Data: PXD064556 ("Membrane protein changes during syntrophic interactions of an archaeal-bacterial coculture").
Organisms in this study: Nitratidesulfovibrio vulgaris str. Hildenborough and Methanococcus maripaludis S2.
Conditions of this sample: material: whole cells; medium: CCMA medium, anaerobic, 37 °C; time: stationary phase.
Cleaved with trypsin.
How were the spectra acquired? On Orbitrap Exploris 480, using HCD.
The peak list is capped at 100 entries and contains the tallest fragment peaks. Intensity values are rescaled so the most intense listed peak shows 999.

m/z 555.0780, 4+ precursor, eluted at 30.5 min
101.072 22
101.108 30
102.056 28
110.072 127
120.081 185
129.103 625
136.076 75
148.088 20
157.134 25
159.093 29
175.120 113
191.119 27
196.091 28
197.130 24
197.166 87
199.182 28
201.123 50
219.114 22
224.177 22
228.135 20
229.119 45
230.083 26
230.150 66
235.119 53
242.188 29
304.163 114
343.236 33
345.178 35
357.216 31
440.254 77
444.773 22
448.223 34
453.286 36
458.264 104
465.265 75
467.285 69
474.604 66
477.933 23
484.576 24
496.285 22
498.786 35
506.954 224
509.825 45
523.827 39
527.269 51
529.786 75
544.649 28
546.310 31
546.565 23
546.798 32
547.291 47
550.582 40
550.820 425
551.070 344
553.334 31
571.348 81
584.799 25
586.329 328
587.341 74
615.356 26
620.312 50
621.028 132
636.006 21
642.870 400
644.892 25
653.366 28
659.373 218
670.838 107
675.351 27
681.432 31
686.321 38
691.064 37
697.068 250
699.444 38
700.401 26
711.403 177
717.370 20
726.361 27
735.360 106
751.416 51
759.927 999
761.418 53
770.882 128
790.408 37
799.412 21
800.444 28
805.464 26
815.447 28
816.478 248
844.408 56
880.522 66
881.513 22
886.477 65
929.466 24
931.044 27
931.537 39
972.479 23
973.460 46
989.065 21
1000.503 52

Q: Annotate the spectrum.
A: 175.12 (y1 +R) | 304.16 (y2 +E) | 235.12 (y5+++ +NRE) | 465.27 (y7++ +LL) | 529.79 (y8++ +E) | 586.33 (y9++ +L) | 642.87 (y10++ +L) | 711.40 (y11++ +H) | 474.60 (y11+++) | 759.93 (y12++ +P) | 506.95 (y12+++) | 816.48 (y13++ +L) | 544.65 (y13+++) | 880.52 (y14++ +K) | 931.04 (y15++ +T) | 621.03 (y15+++) | 659.37 (y16+++ +D) | 697.07 (y17+++ +L) | 242.19 (b2 +KL) | 357.22 (b3 +D) | 458.26 (b4 +T) | 699.44 (b6 +KL) | 467.29 (b8++ +PH) | 523.83 (b9++ +L) | 644.89 (b11++ +LE) | 686.32 (y5-NH3) | 799.41 (y6-NH3) | 751.42 (y12-NH3++) | 224.18 (b2-H2O) | 440.25 (b4-H2O) | 681.43 (b6-H2O) | 101.11 (a1) | 550.82 (parent-NH3++++) | 201.12 (int LD-CO) | 228.14 (int LN) | 229.12 (int LD) | 230.15 (int TK) | 343.24 (int TKL) | 345.18 (int DTK) | 102.06 (immonium E) | 110.07 (immonium H) | 551.07 (parent-NH3++++ isotope) | 931.54 (y15++ isotope)

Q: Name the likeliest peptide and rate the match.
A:
- KLDTKLPHLLELLNREER	very high, 99%

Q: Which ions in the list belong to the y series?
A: y1, y2, y5, y7, y8, y9, y10, y11, y12, y13, y14, y15, y16 and y17.

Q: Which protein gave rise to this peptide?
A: DHH family protein (DVU_0456, Q72EW2, Nitratidesulfovibrio vulgaris), residues 6 to 23.

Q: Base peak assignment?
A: The signal at m/z 759.927 corresponds to y12++, namely the last 12 residues (PHLLELLNREER), charge 2+.

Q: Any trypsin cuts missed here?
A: No cut occurred after K1, K5 and R15, so the count is 3.